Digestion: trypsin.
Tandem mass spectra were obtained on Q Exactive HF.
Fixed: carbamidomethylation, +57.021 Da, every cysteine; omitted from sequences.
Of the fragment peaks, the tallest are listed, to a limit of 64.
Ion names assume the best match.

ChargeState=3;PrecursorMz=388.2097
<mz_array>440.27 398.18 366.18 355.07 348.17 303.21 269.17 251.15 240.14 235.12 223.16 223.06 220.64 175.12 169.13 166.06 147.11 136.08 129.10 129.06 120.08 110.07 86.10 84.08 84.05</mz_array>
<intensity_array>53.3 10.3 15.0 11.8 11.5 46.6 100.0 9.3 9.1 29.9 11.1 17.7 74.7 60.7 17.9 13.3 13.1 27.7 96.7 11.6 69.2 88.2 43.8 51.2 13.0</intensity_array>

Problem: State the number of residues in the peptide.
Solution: Peptide length = 9 residues.

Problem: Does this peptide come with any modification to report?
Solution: Yes, the following: oxidation on M1.

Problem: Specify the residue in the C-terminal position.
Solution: It is arginine (R).

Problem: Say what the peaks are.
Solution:
m/z 84.08: imm K-NH3
m/z 86.10: imm L/I
m/z 110.07: imm H
m/z 175.12: y1
m/z 220.64: y3^2
m/z 223.16: internal LH-CO
m/z 235.12: internal PH
m/z 251.15: internal LH
m/z 269.17: y4^2
m/z 303.21: y2
m/z 366.18: internal HID
m/z 398.18: b3
m/z 440.27: y3

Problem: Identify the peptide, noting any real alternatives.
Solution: M[Oxidation]LHIDPHKR [highly likely]

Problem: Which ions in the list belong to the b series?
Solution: b3.

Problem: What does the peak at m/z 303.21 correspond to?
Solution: Peak at m/z 303.21, assigned y2: the last 2 residues (KR), charge 1+.